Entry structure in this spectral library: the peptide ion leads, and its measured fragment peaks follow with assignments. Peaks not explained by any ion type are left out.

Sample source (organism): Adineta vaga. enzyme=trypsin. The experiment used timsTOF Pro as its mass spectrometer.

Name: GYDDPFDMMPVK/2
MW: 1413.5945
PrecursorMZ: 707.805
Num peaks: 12
336.1187 7 b3+
343.2353 14 y3+
360.1569 20 internal DPF
540.2495 5 y9++
605.3193 41 y5+
622.2372 9 internal PFDMM
702.3245 4 y6-H2O+
720.3412 16 y6+
867.4108 16 y7+
964.4637 100 y8+
1079.4865 11 y9+
1194.5204 10 y10+
Estimated confidence: confident, 99%

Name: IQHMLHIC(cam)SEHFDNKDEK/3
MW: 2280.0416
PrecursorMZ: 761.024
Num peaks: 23
379.2094 2 b3+
510.2509 2 b4+
516.7474 1 y8++
623.3351 2 b5+
633.3206 2 y5+
873.4727 1 b7+
895.4125 3 y7+
1011.9374 2 y16-NH3++
1032.4707 1 y8+
1248.5492 1 y10+
1249.5704 1 b10+
1648.7386 1 b13+
1658.7196 4 y13+
1762.7676 1 b14+
1771.7968 8 y14+
1884.8374 1 y15-H2O+
1902.8483 9 y15+
2005.8969 7 b16+
2039.9069 49 y16+
2134.9387 5 b17+
2149.9446 8 y17-H2O+
2167.9675 6 y17+
2281.0513 100 p+
Estimated confidence: confident, 99%